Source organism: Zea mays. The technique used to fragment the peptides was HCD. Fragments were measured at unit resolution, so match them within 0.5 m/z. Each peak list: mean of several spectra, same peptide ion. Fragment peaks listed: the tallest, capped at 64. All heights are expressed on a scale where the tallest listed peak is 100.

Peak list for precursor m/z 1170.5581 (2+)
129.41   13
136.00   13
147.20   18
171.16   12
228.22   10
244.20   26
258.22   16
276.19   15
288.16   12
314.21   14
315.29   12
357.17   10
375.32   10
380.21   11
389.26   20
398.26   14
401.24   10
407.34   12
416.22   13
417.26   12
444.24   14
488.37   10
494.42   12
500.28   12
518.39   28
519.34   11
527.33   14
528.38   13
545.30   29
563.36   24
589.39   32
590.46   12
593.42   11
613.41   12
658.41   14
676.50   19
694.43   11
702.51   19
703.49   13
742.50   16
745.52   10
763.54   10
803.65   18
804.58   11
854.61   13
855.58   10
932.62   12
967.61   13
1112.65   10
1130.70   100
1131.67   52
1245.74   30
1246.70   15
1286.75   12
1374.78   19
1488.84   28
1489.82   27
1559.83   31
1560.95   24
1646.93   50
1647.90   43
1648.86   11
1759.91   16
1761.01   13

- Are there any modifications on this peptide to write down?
  No, none to report.

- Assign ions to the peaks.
  147.20 is y1+ +K | 389.26 is y3+ +IE | 518.39 is y4+ +E | 589.39 is y5+ +A | 702.51 is y6+ +L | 803.65 is y7+ +T | 932.62 is y8+ +E | 1130.70 is y10+ +PT | 1245.74 is y11+ +D | 1374.78 is y12+ +E | 1488.84 is y13+ +N | 1559.83 is y14+ +A | 1646.93 is y15+ +S | 1759.91 is y16+ +L | 694.43 is b7+ | 500.28 is y4-H2O+ | 1112.65 is y10-H2O+ | 171.16 is b2-H2O+ | 416.22 is b5-H2O+ | 563.36 is b6-H2O+ | 676.50 is b7-H2O+ | 763.54 is b8-H2O+ | 258.22 is b3-H2O+ or y2-H2O+ | 276.19 is b3+ or y2+ | 519.34 is y4+ iso1 | 590.46 is y5+ iso1 | 804.58 is y7+ iso1 | 1131.67 is y10+ iso1 | 1246.70 is y11+ iso1 | 1489.82 is y13+ iso1 | 1560.95 is y14+ iso1 | 1647.90 is y15+ iso1 | 1761.01 is y16+ iso1

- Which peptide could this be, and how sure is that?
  {"TSSGTFLSANEDPTETLAEIEK": "99%"}